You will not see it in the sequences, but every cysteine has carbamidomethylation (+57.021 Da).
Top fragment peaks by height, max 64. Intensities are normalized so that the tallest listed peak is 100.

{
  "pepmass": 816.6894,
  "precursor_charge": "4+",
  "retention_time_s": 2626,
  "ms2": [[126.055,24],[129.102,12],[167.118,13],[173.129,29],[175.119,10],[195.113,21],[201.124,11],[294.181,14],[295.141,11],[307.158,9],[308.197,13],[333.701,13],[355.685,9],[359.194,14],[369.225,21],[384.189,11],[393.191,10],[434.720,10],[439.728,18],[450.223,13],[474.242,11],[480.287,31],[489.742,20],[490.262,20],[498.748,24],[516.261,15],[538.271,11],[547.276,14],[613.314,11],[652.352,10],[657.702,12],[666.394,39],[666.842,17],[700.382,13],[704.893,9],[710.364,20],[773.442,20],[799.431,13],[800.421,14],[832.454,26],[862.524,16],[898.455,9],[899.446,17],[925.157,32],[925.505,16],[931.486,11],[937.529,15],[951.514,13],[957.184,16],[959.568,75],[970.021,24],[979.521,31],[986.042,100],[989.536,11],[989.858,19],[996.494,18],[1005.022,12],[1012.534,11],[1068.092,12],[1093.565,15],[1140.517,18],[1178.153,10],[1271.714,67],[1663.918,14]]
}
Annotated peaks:
- y1, 175.119
- y3, 369.225
- y6, 666.394
- y6++, 333.701
- y8, 862.524
- y9, 959.568
- y9++, 480.287
- y12, 1271.714
- y13++, 704.893
- y16, 1663.918
- y16++, 832.454
- y18++, 937.529
- y19++, 986.042
- y19+++, 657.702
- y20+++, 700.382
- y28+++, 957.184
- y29+++, 989.536
- b2, 201.124
- a2, 173.129
- internal PP-CO, 167.118
- internal PP, 195.113
- internal PPV, 294.181
- internal LPP, 308.197
- internal PASQ, 384.189
- internal SHPA, 393.191
- internal PPPSH, 516.261
- internal PPPPSH, 613.314
Suggested sequence: SLPPPPPSHPASQPPLPASHPSQPPVPSLPPR
Conf.: probable
PTMs: none
Molecular formula: C150H231N41O41
Mass error: +1.0 ppm
Matched intensity: 52%
Bond coverage: 14 of 31
Organism: Homo sapiens
Observed mass: 3262.728 Da
Order taken from the database: S1-L2, P5-S12, P15-L16, P17-S19, P21-Q23, P25-V26, P27-L29

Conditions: organism=Homo sapiens. Sample conditions: clinical group: histologically normal; time: adult; material: monocytes; extract: basic reversed-phase peptide fractionation; method: basic reversed-phase fractionation, LTQ Orbitrap Elite; fraction: 22. How were the ions fragmented? By HCD.